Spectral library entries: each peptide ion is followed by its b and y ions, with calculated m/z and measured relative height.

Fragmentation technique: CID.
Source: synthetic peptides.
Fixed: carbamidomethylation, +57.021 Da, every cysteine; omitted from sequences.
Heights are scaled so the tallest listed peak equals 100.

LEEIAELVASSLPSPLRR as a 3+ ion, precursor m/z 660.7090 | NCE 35
869.497; 100 "y16²⁺"
748.433; 40 "y14²⁺"
804.975; 23 "y15²⁺"
712.915; 16 "y13²⁺"
934.018; 10 "y17²⁺"
243.134; 9 "b2"
591.851; 9 "y11²⁺"
648.393; 9 "y12²⁺"
542.317; 7 "y10²⁺"
372.177; 6 "b3"
506.799; 5 "y9²⁺"
485.261; 3 "b4"
463.283; 2 "y8²⁺"
556.298; 2 "b5"
798.424; 2 "b7"
925.558; 2 "y8"
419.767; 1 "y7²⁺"

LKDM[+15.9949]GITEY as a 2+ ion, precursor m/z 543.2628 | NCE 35
904.444; 100 "b8"
674.354; 92 "b6"
775.402; 48 "b7"
412.171; 46 "y3"
452.726; 39 "b8²⁺"
182.081; 38 "y1"
525.255; 32 "y4"
844.339; 25 "y7"
504.249; 9 "b4"
242.186; 8 "b2"
311.124; 8 "y2"
972.434; 8 "y8"
582.277; 5 "y5"
561.270; 4 "b5"
357.213; 3 "b3"
388.205; 2 "b7²⁺"
486.721; 2 "y8²⁺"
729.312; 2 "y6"

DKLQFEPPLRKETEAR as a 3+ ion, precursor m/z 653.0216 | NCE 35
857.468; 100 "y14²⁺"
598.841; 96 "y10²⁺"
800.926; 70 "y13²⁺"
736.896; 60 "y12²⁺"
858.436; 31 "b7"
856.454; 27 "b14²⁺"
791.933; 19 "b13²⁺"
955.488; 14 "b8"
246.156; 11 "y2"
632.340; 8 "b5"
663.362; 8 "y11²⁺"
761.383; 7 "b6"
357.213; 6 "b3"
476.246; 4 "y4"
612.840; 4 "b10²⁺"
244.129; 3 "b2"
485.272; 3 "b4"
550.315; 3 "y9²⁺"
733.384; 3 "y6"
741.409; 3 "b12²⁺"
605.289; 2 "y5"
501.788; 1 "y8²⁺"
534.790; 1 "b9²⁺"
676.888; 1 "b11²⁺"
891.973; 1 "b15²⁺"

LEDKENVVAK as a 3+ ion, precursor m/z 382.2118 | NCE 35
451.751; 100 "y8²⁺"
516.272; 34 "y9²⁺"
243.134; 26 "b2"
317.218; 19 "y3"
414.709; 8 "b7²⁺"
394.237; 6 "y7²⁺"
218.150; 5 "y2"
365.174; 5 "b6²⁺"
416.287; 4 "y4"
659.372; 4 "y6"
147.113; 3 "y1"
358.161; 3 "b3"
486.256; 2 "b4"
499.761; 2 "b9²⁺"
530.330; 2 "y5"
729.341; 2 "b6"
464.243; 1 "b8²⁺"
828.410; 1 "b7"

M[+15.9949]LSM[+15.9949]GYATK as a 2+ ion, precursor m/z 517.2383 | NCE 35
773.350; 100 "y7"
261.127; 21 "b2"
686.318; 19 "y6"
319.198; 16 "y3"
539.282; 14 "y5"
887.364; 7 "b8"
248.160; 6 "y2"
348.159; 5 "b3"
443.721; 5 "y8²⁺"
482.261; 5 "y4"
715.279; 5 "b6"
786.316; 5 "b7"
886.434; 5 "y8"
387.179; 4 "y7²⁺"
495.194; 4 "b4"

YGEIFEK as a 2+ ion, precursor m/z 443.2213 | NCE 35
722.372; 100 "y6"
665.350; 76 "y5"
536.308; 59 "y4"
423.224; 52 "y3"
221.092; 45 "b2"
350.135; 38 "b3"
739.330; 29 "b6"
147.113; 19 "y1"
463.219; 12 "b4"
276.155; 9 "y2"
333.179; 6 "y5²⁺"
610.287; 6 "b5"

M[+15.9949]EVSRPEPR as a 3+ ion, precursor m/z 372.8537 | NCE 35
420.738; 100 "y7²⁺"
272.172; 45 "y2"
485.259; 25 "y8²⁺"
249.637; 14 "y4²⁺"
277.085; 12 "b2"
423.195; 12 "b7²⁺"
327.688; 11 "y5²⁺"
498.267; 8 "y4"
471.721; 7 "b8²⁺"
310.147; 4 "b5²⁺"
175.119; 3 "y1"
358.673; 3 "b6²⁺"

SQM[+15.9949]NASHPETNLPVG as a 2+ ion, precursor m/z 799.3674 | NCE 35
1326.574; 100 "b12"
761.851; 59 "b14²⁺"
272.160; 28 "y3"
663.791; 21 "b12²⁺"
712.317; 15 "b13²⁺"
772.304; 11 "b7"
826.430; 10 "y8"
1213.490; 8 "b11"
998.400; 5 "b9"
385.245; 4 "y4"
1050.521; 4 "y10"
691.822; 3 "y13²⁺"
963.489; 3 "y9"
1099.447; 3 "b10"
548.213; 2 "b5"
600.335; 2 "y6"
607.249; 2 "b11²⁺"
729.378; 2 "y7"
755.851; 2 "y14²⁺"
635.245; 1 "b6"
1121.559; 1 "y11"
1235.601; 1 "y12"
1382.637; 1 "y13"

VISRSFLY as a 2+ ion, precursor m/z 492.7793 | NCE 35
803.477; 100 "b7"
772.399; 72 "y6"
182.081; 44 "y1"
690.393; 27 "b6"
213.160; 17 "b2"
402.242; 16 "b7²⁺"
295.165; 14 "y2"
442.234; 6 "y3"
456.293; 4 "b4"
345.700; 3 "b6²⁺"
443.245; 3 "y7²⁺"
543.325; 3 "b5"
885.483; 3 "y7"
529.266; 2 "y4"
685.367; 2 "y5"

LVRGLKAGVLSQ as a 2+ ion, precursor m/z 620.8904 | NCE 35
539.366; 100 "b5"
894.588; 79 "b9"
667.461; 67 "b6"
1007.672; 56 "b10"
504.340; 53 "b10²⁺"
547.856; 42 "b11²⁺"
738.498; 26 "b7"
234.108; 24 "y2"
795.520; 22 "b8"
369.261; 18 "b3"
872.520; 14 "y9"
347.193; 13 "y3"
574.320; 12 "y6"
702.414; 12 "y7"
1094.704; 11 "b11"
426.282; 10 "b4"
447.798; 9 "b9²⁺"
514.814; 7 "y10²⁺"
503.282; 6 "y5"
446.261; 4 "y4"
564.348; 4 "y11²⁺"
213.160; 3 "b2"
398.264; 3 "b8²⁺"
1028.621; 3 "y10"
334.234; 2 "b6²⁺"
815.499; 1 "y8"

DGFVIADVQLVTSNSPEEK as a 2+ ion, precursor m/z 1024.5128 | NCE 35
891.405; 100 "y8"
1157.620; 82 "b11"
1546.775; 73 "b15"
790.358; 55 "y7"
502.251; 52 "y4"
990.474; 47 "y9"
1231.616; 43 "y11"
1058.552; 40 "b10"
1258.668; 40 "b12"
1103.558; 36 "y10"
1516.749; 33 "y14"
817.409; 30 "b8"
1445.712; 28 "y13"
703.326; 27 "y6"
589.283; 21 "y5"
945.468; 21 "b9"
1330.685; 13 "y12"
1629.833; 12 "y15"
1459.743; 10 "b14"
532.277; 9 "b5"
1345.700; 9 "b13"
1901.913; 9 "b18"
419.193; 7 "b4"
603.314; 7 "b6"
718.341; 6 "b7"
320.124; 5 "b3"
1772.870; 4 "b17"
815.420; 3 "y15²⁺"
864.954; 3 "y16²⁺"
966.999; 2 "y18²⁺"